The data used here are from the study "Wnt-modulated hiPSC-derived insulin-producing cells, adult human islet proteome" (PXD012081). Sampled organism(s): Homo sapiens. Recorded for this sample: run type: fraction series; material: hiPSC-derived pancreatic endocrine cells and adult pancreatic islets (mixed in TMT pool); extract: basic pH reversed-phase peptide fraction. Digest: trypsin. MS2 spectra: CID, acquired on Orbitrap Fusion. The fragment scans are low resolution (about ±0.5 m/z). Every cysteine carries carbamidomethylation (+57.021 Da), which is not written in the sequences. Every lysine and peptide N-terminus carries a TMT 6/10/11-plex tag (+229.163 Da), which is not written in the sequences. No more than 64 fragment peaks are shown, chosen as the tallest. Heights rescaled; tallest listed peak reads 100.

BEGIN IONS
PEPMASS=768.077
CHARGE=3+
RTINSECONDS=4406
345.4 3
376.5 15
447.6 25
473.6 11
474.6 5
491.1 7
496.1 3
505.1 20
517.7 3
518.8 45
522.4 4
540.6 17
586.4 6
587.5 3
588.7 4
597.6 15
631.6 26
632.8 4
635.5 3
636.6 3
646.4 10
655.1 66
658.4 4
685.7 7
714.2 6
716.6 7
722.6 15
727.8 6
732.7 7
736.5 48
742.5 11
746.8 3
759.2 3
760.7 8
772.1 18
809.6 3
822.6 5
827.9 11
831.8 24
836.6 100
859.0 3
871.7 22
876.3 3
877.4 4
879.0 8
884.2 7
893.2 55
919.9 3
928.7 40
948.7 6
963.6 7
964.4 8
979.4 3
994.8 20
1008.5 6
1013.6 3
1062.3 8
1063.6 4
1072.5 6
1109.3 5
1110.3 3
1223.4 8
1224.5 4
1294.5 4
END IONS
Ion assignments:
y1 +K 376.5
y2 +A 447.6
y3 +A 518.8
y4 +I 631.6
y5 +E 760.7
y6 +A 831.8
y7 +Y 994.8
y11²⁺ 716.6
y13²⁺ +GE 809.6
b1 +D 345.4
b4 +IQV 685.7
b6 +GE 871.7
b7²⁺ +H 505.1
b8²⁺ +A 540.6
b9²⁺ +N 597.6
b10²⁺ +D 655.1
b11²⁺ +Y 736.5
b13²⁺ +AE 836.6
b14²⁺ +I 893.2
b15²⁺ +A 928.7
b16²⁺ +A 964.4
b5 or y5-H2O 742.5
b12²⁺ or y12-H2O²⁺ 772.1
ID: DIQVGEHANDYAEIAAK (99%)
Matched intensity: 73%; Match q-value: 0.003; Protein: Transmembrane emp24 domain-containing protein 9 (TMED9, Q9BVK6); Species: Homo sapiens; Neutral mass: 2301.209 Da; Termini: one end was not made by the enzyme; Order not shown by the fragments: I2-V4, G5-E6